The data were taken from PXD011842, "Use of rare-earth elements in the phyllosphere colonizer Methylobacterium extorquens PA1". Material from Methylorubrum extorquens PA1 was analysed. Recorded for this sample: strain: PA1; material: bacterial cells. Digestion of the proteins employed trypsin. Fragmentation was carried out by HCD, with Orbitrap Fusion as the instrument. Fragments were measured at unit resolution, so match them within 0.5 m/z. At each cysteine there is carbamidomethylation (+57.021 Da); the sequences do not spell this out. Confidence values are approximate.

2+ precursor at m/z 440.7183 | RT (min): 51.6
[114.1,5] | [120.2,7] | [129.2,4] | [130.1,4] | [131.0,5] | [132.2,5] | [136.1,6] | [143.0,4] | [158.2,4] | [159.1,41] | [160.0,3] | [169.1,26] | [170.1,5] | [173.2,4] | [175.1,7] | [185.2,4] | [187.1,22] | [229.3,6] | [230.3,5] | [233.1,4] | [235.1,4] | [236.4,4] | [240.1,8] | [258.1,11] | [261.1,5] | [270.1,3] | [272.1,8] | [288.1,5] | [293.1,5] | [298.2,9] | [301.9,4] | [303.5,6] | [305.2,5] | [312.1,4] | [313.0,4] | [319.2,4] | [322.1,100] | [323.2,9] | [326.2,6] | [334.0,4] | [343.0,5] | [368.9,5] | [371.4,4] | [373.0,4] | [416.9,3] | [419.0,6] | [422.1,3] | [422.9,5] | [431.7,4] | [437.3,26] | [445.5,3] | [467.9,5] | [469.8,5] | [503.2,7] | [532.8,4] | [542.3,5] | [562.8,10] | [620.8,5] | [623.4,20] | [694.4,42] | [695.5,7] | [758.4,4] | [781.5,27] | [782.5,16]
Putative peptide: VSAWDFR [99%]
Modifications: none
Monoisotopic mass: 879.4239 Da
Share of listed intensity explained: 54%
Bond coverage: 6 of 6
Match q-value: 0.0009
Precursor neutral mass: 879.422 Da
Identified fragments:
[114.1,5] "?" | [120.2,7] "imm(F)" | [129.2,4] "?" | [130.1,4] "?" | [131.0,5] "?" | [132.2,5] "?" | [136.1,6] "?" | [143.0,4] "?" | [158.2,4] "?" | [159.1,41] "?" | [160.0,3] "?" | [169.1,26] "b2-H2O" | [170.1,5] "?" | [173.2,4] "?" | [175.1,7] "y1" | [185.2,4] "?" | [187.1,22] "b2" | [229.3,6] "?" | [230.3,5] "?" | [233.1,4] "?" | [235.1,4] "?" | [236.4,4] "?" | [240.1,8] "b3-H2O" | [258.1,11] "b3" | [261.1,5] "?" | [270.1,3] "?" | [272.1,8] "?" | [288.1,5] "?" | [293.1,5] "?" | [298.2,9] "?" | [301.9,4] "?" | [303.5,6] "?" | [305.2,5] "y2-NH3" | [312.1,4] "?" | [313.0,4] "?" | [319.2,4] "?" | [322.1,100] "y2" | [323.2,9] "?" | [326.2,6] "?" | [334.0,4] "?" | [343.0,5] "?" | [368.9,5] "?" | [371.4,4] "?" | [373.0,4] "?" | [416.9,3] "?" | [419.0,6] "?" | [422.1,3] "?" | [422.9,5] "?" | [431.7,4] "?" | [437.3,26] "y3" | [445.5,3] "?" | [467.9,5] "?" | [469.8,5] "?" | [503.2,7] "?" | [532.8,4] "?" | [542.3,5] "?" | [562.8,10] "?" | [620.8,5] "?" | [623.4,20] "y4" | [694.4,42] "y5" | [695.5,7] "y5 iso1" | [758.4,4] "?" | [781.5,27] "y6" | [782.5,16] "y6 iso1"